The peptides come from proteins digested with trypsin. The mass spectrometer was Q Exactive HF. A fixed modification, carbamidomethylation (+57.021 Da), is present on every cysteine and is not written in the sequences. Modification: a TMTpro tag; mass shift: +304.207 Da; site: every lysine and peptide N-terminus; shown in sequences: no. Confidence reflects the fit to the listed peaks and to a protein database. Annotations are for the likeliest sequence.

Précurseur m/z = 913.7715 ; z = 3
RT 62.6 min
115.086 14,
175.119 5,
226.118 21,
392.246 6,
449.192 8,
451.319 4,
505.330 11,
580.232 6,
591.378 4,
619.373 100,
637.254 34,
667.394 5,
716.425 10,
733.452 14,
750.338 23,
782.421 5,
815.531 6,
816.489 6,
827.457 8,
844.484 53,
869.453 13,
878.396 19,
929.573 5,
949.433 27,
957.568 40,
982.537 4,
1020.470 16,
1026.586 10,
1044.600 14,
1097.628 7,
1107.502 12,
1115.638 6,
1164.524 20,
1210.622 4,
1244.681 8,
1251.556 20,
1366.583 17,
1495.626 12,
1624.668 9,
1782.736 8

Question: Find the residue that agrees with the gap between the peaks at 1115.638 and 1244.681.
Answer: Observed 129.043, residue mass 129.043, matched to glutamate (E).

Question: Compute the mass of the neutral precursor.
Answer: Mass (neutral) 2738.293 Da, computed as (m/z − 1.00728) × 3.

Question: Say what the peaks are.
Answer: y1 175.119, y3 449.192, y4 580.232, y5 637.254, y6 750.338, y7 878.396, y8 949.433, y9 1020.470, y10 1107.502, y11 1164.524, y12 1251.556, y13 1366.583, y14 1495.626, y15 1624.668, y17 1782.736, b1 392.246, b2 505.330, b3 619.373, b4 716.425, b5 844.484, b6 957.568, b7 1044.600, b8 1115.638, b9 1244.681, b5-NH3 827.457, b7-H2O 1026.586, b8-H2O 1097.628, a3 591.378, a5 816.489, a6 929.573, internal PQ 226.118

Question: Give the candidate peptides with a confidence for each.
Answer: SLNPQISAEEDSGSAAQLGMCNR - confident, 99%

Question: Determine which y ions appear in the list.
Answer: y1, y3, y4, y5, y6, y7, y8, y9, y10, y11, y12, y13, y14, y15 and y17.